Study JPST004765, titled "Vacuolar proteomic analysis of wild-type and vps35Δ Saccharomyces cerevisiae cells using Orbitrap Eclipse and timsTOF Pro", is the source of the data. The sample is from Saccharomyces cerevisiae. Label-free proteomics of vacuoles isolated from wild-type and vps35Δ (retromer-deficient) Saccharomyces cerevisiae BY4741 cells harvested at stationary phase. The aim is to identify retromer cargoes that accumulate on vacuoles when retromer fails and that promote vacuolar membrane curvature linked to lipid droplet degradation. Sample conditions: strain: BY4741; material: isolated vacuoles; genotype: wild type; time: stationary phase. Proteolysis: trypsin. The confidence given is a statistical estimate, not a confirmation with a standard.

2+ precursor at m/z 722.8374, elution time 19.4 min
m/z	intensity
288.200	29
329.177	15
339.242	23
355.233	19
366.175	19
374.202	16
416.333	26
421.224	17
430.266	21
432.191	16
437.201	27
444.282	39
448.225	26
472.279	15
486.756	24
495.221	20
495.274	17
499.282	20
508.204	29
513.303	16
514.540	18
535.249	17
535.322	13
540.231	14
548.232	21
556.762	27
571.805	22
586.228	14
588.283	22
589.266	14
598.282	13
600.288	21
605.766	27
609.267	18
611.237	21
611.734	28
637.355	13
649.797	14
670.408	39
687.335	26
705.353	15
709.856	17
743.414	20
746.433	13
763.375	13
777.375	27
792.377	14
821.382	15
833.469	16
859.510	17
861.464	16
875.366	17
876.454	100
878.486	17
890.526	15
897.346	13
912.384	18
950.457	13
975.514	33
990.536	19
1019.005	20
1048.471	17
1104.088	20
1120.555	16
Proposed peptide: FAFENSTISWDK, 90%
Bonds covered: 5 of 11 | From protein: ATP-dependent bile acid permease (YBT1, P32386) | Organism: Saccharomyces cerevisiae | Precursor neutral mass: 1443.660 Da | Residues whose order the peaks leave open: F1-F3, S6-I8, W10-K12
Annotated peaks: 448.225 -> y3 | 495.221 -> b4 | 366.175 -> b3 | 609.267 -> b5 | 535.249 -> y4 | 950.457 -> y8